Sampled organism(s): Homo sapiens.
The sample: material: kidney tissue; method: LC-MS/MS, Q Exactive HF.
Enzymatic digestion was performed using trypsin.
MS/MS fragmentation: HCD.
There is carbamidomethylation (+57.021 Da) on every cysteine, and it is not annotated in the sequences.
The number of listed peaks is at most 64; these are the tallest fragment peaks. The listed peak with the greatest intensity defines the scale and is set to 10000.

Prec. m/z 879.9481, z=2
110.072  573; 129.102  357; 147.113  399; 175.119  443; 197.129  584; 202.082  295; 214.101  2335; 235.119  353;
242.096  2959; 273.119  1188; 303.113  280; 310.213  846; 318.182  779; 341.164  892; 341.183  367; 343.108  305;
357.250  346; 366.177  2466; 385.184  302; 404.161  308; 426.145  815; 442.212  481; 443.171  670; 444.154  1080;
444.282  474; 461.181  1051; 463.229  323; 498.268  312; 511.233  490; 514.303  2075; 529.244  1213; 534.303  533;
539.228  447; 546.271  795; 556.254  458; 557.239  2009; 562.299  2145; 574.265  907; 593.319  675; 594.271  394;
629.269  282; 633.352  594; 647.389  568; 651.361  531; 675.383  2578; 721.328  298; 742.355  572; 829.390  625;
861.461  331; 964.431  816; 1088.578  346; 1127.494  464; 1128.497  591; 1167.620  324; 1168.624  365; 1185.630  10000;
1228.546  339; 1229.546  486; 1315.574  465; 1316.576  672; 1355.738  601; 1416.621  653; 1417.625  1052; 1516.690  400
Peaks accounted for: {"y1-H2O+": 129.102, "y1+": 147.113, "b3+": 273.119, "GNM internal": 303.113, "y3+": 357.250, "b4+": 404.161, "b5-H2O+": 443.171, "b5-NH3+": 444.154, "y4+": 444.282, "b5+": 461.181, "a6+": 546.271, "b6-H2O+": 556.254, "b6-NH3+": 557.239, "b6+": 574.265, "y11++": 593.319, "PGTMNQ internal": 629.269, "b9+": 829.390, "y10+": 1088.578, "y11-H2O+": 1167.620, "y11-H2O+ iso1": 1168.624, "y11+": 1185.630, "y13+": 1355.738}
Best hit: TGNMGIPGTMNQISPLK, very strong
Mods: none | Molecular formula: C74H127N21O24S2 | Monoisotopic mass: 1757.8804 Da | Taxon: Homo sapiens | Precursor neutral mass: 1757.882 Da